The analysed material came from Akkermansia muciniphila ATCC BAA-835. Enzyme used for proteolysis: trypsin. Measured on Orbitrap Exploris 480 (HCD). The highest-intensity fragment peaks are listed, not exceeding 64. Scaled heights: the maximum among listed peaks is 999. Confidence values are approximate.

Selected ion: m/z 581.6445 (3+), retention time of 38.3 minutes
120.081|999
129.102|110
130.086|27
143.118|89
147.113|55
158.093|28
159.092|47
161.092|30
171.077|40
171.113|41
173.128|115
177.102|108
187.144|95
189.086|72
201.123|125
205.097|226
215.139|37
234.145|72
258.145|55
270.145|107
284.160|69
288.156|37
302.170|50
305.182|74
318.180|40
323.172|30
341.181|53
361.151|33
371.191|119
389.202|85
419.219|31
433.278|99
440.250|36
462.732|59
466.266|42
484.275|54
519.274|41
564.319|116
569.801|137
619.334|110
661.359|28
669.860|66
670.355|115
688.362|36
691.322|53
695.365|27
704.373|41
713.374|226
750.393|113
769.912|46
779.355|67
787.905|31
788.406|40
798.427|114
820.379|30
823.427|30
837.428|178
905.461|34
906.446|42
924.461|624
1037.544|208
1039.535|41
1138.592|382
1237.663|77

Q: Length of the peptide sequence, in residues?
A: The peptide is 16 residues long.

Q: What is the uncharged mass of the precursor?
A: 1741.912 Da = 3 × (m/z − 1.00728).

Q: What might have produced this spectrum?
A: FGISTVTISSWMKASK
How sure: 99%
Could also be: none

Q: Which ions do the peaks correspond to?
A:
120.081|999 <F immonium>
129.102|110 <y1-H2O+>
130.086|27 <y1-NH3+>
143.118|89 <GI-CO internal>
147.113|55 <y1+>
158.093|28 <unassigned>
159.092|47 <W immonium>
161.092|30 <ST-CO internal>
171.077|40 <ST-H2O internal>
171.113|41 <GI internal>
173.128|115 <IS-CO internal>
177.102|108 <a2+>
187.144|95 <TI-CO internal>
189.086|72 <ST internal>
201.123|125 <IS internal>
205.097|226 <b2+>
215.139|37 <TI internal>
234.145|72 <y2+>
258.145|55 <GIS internal>
270.145|107 <unassigned>
284.160|69 <IST-H2O internal>
288.156|37 <y3-NH3+>
302.170|50 <IST internal>
305.182|74 <y3+>
318.180|40 <b3+>
323.172|30 <unassigned>
341.181|53 <unassigned>
361.151|33 <SSW internal>
371.191|119 <unassigned>
389.202|85 <STVT internal>
419.219|31 <y7++>
433.278|99 <y4+>
440.250|36 <unassigned>
462.732|59 <y8++>
466.266|42 <unassigned>
484.275|54 <unassigned>
519.274|41 <y9++>
564.319|116 <y5+>
569.801|137 <y10++>
619.334|110 <y11++>
661.359|28 <unassigned>
669.860|66 <y12++>
670.355|115 <unassigned>
688.362|36 <b7-H2O+>
691.322|53 <unassigned>
695.365|27 <unassigned>
704.373|41 <y13-H2O++>
713.374|226 <y13++>
750.393|113 <y6+>
769.912|46 <y14++>
779.355|67 <unassigned>
787.905|31 <unassigned>
788.406|40 <unassigned>
798.427|114 <y15++>
820.379|30 <unassigned>
823.427|30 <unassigned>
837.428|178 <y7+>
905.461|34 <unassigned>
906.446|42 <y8-H2O+>
924.461|624 <y8+>
1037.544|208 <y9+>
1039.535|41 <unassigned>
1138.592|382 <y10+>
1237.663|77 <y11+>